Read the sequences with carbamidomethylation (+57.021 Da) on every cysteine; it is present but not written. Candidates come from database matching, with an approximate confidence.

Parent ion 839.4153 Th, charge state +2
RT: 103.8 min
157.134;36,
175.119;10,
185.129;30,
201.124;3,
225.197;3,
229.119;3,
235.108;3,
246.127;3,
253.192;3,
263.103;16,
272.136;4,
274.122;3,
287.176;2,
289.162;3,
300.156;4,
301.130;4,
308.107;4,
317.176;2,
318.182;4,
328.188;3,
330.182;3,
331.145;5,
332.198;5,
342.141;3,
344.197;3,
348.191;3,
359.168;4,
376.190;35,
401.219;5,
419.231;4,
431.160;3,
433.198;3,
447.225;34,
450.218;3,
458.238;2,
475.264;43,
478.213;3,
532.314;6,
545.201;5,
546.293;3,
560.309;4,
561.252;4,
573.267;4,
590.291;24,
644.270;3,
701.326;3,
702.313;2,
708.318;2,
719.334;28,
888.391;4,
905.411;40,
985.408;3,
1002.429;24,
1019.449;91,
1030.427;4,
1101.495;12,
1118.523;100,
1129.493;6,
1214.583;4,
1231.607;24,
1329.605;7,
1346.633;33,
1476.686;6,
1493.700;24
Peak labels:
ion	m/z
a(2)	157.134
y(1)	175.119
b(2)	185.129
internal-DI-CO	201.124
internal-DI	229.119
internal-FD-CO	235.108
internal-FD	263.103
y(2)-NH3	272.136
y(2)	289.162
internal-NW	301.130
internal-DIV	328.188
b(3)	332.198
y(3)-NH3	359.168
y(3)	376.190
a(4)	419.231
internal-WED	431.160
b(4)	447.225
y(4)-NH3	458.238
y(4)	475.264
a(5)	532.314
internal-NWED	545.201
b(5)	560.309
y(5)-NH3	573.267
y(5)	590.291
y(6)-H2O	701.326
y(6)-NH3	702.313
y(6)	719.334
y(7)-NH3	888.391
y(7)	905.411
y(8)-NH3	1002.429
y(8)	1019.449
y(9)-NH3	1101.495
y(9)	1118.523
y(10)-NH3	1214.583
y(10)	1231.607
y(11)-NH3	1329.605
y(11)	1346.633
y(12)-NH3	1476.686
y(12)	1493.700
Sequence: AIFDIVNWEDVSNR (99%)
Elemental formula: C75H112N20O24
Calculated mass: 1676.8158 Da
Intensity explained: 89%
Backbone bonds with an ion: 12 of 13
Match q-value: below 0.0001

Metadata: The sample: organism: Cuerna striata; material: spermatostyles (pooled from several males); extract: SDS-PAGE gel slice, in-gel tryptic digest; fraction: gel slice 3. The sample was digested using trypsin. Instrument of acquisition: Orbitrap Fusion Lumos.